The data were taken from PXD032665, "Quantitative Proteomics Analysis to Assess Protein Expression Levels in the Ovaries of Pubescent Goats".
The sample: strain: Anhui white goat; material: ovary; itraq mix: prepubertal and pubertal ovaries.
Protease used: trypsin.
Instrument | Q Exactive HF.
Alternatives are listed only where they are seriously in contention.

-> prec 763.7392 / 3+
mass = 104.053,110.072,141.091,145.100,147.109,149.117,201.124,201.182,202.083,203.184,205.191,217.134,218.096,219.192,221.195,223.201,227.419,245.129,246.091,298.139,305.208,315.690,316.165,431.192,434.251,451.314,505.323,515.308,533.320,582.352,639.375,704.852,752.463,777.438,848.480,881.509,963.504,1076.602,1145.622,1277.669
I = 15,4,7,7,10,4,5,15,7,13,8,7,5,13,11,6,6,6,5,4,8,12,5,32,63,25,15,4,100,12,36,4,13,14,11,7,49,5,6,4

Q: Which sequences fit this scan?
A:
1) [+304.2054]-EVPFADLSNMEIGMK[+304.2054] | very strong

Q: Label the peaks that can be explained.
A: 533.320 b2; 434.251 b1; 963.504 b6; 639.375 y3; 431.192 internal PFAD; 451.314 y1; 104.053 imm(M); 505.323 a2; 777.438 b4; 752.463 y4; 582.352 y2; 848.480 b5; 305.208 whole tag; 202.083 internal SN; 217.134 internal PF-CO; 881.509 y5; 1145.622 b8-H2O; 245.129 internal PF; 1076.602 b7; 316.165 internal PFA; 201.124 internal LS; 218.096 internal NM-CO; 246.091 internal NM; 1277.669 b9; 515.308 b2-H2O

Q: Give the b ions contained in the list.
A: b1, b2, b4, b5, b6, b7 and b9.

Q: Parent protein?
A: Scaffold protein ILK (ILK, A0A8C2RIQ7), residues 389 to 403.